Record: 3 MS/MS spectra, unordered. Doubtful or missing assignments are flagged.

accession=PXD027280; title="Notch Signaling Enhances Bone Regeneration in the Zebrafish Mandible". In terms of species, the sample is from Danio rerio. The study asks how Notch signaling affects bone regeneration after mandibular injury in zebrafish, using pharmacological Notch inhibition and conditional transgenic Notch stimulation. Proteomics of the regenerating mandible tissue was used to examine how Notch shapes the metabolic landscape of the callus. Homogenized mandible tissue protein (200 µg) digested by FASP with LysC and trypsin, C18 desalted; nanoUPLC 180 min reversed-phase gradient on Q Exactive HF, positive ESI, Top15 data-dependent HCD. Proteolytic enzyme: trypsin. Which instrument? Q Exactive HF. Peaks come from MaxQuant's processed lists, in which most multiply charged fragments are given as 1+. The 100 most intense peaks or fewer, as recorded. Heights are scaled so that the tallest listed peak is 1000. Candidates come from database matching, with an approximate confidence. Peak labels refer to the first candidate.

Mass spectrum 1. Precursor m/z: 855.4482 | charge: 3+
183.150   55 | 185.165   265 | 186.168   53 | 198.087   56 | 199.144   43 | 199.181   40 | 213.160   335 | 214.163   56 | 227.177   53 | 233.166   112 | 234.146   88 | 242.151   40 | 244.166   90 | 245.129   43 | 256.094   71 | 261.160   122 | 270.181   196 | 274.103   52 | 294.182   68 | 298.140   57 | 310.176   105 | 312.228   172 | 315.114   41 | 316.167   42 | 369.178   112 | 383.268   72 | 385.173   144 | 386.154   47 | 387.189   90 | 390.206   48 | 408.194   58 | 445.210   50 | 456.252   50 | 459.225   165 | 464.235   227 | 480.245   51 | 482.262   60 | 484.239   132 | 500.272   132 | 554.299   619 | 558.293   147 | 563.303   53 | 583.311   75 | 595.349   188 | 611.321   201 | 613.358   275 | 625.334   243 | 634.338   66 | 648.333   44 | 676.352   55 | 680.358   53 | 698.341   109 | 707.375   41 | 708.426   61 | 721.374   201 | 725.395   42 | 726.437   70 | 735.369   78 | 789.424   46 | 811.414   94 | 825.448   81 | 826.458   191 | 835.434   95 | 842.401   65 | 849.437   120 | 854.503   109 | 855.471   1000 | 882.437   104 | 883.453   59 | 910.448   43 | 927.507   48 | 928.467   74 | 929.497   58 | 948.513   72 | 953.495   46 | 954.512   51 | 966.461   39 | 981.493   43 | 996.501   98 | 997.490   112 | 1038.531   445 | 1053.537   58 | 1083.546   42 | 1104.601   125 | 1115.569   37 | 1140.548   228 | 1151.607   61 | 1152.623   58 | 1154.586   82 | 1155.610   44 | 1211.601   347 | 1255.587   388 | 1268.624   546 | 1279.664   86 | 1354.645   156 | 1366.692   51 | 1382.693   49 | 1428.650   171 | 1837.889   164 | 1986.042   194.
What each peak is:
a2	233.166
y2	244.166
b2	261.160
b3	390.206
b4-H2O	459.225
b5-H2O	558.293
y6	680.358
y7	811.414
b8-H2O	825.448
b8-H2O isotope	826.458
y8	882.437
y9	981.493
y10	1038.531
y11	1151.607
y12	1279.664
y19	1986.042
Best hit: FIESVPIGPDQVQIGVAMFSTTPK at M+3 - leaning; FIESVPIGPDQ[Deamidated]VQIGVAMFSTTPK at M+2 - doubtful
Apparently also in the isolation window: DGTLLLIPTADVVDGSFQSAVTESK (3+), giving y2 234.146, b3 274.103, b4 387.189, y4 464.235, b5 500.272, y5 563.303, b6 613.358, y6 634.338, y7 721.374, b7 726.437, y8 849.437, y9 996.501, y11 1140.548, y12 1255.587, y13 1354.645, y18 1837.889

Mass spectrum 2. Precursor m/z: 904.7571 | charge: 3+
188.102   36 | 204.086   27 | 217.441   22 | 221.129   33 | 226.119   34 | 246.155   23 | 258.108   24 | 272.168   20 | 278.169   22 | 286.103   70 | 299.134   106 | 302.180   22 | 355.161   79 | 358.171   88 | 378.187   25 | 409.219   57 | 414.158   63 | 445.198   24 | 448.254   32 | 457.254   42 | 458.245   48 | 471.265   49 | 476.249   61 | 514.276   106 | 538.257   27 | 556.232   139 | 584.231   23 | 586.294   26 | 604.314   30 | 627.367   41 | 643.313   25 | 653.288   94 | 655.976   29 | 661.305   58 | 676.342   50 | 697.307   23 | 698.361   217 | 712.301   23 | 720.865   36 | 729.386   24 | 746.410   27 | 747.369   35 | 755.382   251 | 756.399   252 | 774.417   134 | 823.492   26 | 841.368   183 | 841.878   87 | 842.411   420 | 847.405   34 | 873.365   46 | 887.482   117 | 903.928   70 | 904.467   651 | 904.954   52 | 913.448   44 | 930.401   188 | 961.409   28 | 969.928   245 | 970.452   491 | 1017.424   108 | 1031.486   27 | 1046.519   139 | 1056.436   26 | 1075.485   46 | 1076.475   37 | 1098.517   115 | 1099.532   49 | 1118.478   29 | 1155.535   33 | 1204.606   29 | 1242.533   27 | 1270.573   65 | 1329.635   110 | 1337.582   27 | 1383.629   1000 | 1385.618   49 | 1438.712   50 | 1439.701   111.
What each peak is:
y2	246.155
int(P[Oxidation]GS)	258.108
int(P[Oxidation]GD)	286.103
int(P[Oxidation]GQ)	299.134
y9++	378.187
int(QP[Oxidation]GD)	414.158
a5	448.254
y5	457.254
b5-H2O	458.245
b5	476.249
y6	514.276
int(P[Oxidation]GSP[Oxidation]GQ)	556.232
int(P[Oxidation]GQP[Oxidation]GD)	584.231
b6-H2O	586.294
b6	604.314
b7-H2O	643.313
y8	698.361
y9	755.382
b8-H2O	756.399
b8	774.417
y19++	841.368
y10	842.411
y11	913.448
y22-NH3++	961.409
y22++	969.928
y12	970.452
y13	1098.517
y15	1270.573
b14	1329.635
y16	1383.629
Best hit: GFTGLQGLP[Oxidation]GSP[Oxidation]GQP[Oxidation]GDQGASGPSGPGGAR - leaning

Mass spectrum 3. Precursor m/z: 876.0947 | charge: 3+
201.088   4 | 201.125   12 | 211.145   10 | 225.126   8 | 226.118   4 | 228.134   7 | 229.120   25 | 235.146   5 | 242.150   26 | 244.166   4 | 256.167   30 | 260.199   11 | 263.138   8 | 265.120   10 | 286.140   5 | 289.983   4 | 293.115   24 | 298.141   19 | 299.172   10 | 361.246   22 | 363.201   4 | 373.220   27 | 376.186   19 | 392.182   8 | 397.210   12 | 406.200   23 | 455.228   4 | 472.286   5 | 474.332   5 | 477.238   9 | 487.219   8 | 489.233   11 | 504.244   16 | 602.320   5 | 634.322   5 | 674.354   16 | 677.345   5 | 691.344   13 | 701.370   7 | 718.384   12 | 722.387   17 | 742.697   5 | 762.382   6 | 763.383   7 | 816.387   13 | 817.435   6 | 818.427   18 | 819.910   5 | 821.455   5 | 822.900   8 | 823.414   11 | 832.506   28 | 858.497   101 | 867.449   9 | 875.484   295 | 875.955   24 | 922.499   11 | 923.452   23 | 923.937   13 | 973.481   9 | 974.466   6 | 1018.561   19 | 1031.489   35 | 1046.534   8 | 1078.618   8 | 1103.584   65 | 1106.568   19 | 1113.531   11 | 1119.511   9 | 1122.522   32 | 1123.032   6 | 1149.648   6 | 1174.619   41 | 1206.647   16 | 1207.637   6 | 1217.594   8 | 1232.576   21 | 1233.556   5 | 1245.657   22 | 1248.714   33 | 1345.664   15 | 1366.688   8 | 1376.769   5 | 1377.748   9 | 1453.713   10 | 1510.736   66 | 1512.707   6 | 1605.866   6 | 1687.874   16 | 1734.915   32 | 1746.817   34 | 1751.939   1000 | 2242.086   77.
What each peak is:
y4-NH3++	228.134
b3	256.167
y3	373.220
y4	472.286
y6	722.387
y14++	816.387
y7	821.455
y8	922.499
y16++	923.452
b23-H2O++	1217.594
b15	1510.736
y15	1746.817
y20	2242.086
Best hit: GVVEPAEVVDNGDQTH[Carbamidomethyl]TVSYVPTR - doubtful